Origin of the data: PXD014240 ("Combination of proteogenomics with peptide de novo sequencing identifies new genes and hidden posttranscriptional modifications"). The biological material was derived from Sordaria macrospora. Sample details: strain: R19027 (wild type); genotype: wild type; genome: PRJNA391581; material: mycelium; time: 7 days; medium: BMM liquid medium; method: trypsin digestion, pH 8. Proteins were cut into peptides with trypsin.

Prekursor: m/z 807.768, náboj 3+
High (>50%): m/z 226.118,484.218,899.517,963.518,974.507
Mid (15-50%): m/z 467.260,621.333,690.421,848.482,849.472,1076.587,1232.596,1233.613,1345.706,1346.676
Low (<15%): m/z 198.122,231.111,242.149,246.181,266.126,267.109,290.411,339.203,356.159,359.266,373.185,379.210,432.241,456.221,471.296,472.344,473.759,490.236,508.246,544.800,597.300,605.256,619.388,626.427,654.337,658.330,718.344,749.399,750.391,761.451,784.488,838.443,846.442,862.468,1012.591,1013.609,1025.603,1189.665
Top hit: (-18.01)-EFPQLQLEHQLIDSAAM(+15.99)LLVK (leaning)
Neutral mass: 2420.282 Da
Matched peaks:
m/z 226.118: int PQ
m/z 963.518: y9
m/z 484.218: b4
m/z 899.517: y9-CH4SO
m/z 1076.587: y10
m/z 690.421: y6
m/z 1232.596: b10
m/z 1345.706: b11
m/z 848.482: y8
m/z 467.260: int PQLQ
m/z 597.300: b5
m/z 246.181: y2
m/z 339.203: int PQL
m/z 373.185: int FPQ
m/z 1189.665: y11
m/z 761.451: y7
m/z 356.159: b3
m/z 838.443: b7
m/z 472.344: y4
m/z 508.246: int QLEH
m/z 242.149: int QL
m/z 784.488: y8-CH4SO
m/z 359.266: y3
m/z 266.126: int HQ
m/z 619.388: y5
m/z 379.210: int HQL
m/z 456.221: a4
m/z 267.109: int EH
m/z 198.122: int PQ-CO
m/z 231.111: a2